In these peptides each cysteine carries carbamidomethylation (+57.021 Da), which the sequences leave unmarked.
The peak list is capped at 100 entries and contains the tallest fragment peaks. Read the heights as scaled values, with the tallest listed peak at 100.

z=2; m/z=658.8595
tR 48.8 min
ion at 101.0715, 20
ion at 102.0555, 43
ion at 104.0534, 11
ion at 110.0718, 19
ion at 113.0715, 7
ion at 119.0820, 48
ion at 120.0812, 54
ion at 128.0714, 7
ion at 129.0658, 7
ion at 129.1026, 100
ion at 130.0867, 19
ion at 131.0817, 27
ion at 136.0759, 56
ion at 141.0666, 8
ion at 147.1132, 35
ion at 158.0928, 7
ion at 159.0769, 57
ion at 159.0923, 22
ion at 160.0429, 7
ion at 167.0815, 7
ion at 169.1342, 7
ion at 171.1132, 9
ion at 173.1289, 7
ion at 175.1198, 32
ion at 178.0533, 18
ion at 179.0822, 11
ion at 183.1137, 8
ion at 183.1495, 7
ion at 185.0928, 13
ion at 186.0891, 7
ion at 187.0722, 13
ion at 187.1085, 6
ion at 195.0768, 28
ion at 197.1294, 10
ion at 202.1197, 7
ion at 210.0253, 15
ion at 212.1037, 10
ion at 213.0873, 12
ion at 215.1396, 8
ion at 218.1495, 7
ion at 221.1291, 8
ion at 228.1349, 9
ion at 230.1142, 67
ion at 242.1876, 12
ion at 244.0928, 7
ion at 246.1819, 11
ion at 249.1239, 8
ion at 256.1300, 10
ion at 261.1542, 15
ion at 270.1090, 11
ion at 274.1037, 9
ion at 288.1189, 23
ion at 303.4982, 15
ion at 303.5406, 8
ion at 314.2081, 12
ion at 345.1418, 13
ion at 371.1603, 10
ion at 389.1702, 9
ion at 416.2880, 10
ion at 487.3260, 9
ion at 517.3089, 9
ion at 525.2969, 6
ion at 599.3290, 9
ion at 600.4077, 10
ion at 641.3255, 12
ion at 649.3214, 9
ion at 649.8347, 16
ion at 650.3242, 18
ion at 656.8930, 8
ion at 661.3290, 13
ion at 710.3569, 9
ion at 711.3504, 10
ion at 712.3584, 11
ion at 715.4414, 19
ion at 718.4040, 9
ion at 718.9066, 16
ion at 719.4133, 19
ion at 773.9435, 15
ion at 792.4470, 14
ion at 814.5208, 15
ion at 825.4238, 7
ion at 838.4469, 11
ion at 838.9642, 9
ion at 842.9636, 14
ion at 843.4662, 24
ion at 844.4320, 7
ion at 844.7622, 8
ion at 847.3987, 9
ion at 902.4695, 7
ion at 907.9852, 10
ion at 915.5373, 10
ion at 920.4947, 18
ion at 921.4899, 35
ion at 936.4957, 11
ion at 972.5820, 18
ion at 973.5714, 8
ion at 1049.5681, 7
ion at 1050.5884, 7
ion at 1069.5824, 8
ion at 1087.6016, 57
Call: TQDGTVDIAGIVK
Certainty: 0.99
PTMs: none | Precursor error: +4.6 ppm | Matched intensity: 28% | Bonds covered: 8 of 12 | Protein match: Mannonate dehydratase (uxuA, A0ABT6TKS3) | Residues whose order the peaks leave open: T1-Q2, G4-V6, G10-I11
Peak labels: immonium Q 101.0715, y1-H2O 129.1026, y1-NH3 130.0867, y1 147.1132, a2 202.1197, b2-H2O 212.1037, b2-NH3 213.0873, b2 230.1142, y2 246.1819, internal DGT 274.1037, b3 345.1418, y4 416.2880, y5 487.3260, y12-H2O++ 599.3290, y6 600.4077, y7 715.4414, y10 972.5820, y11-H2O 1069.5824, y11 1087.6016

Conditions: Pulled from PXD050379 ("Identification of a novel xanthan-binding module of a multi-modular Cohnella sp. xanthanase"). Derived from Cohnella sp. Sample details: strain: 56 VKM B-36720; genome: JAZDQE000000000; material: culture supernatant (secretome); extract: in-gel tryptic digest. Enzymatic digestion was performed using trypsin. The fragmentation method was HCD, and the measurements were made on Q Exactive HF.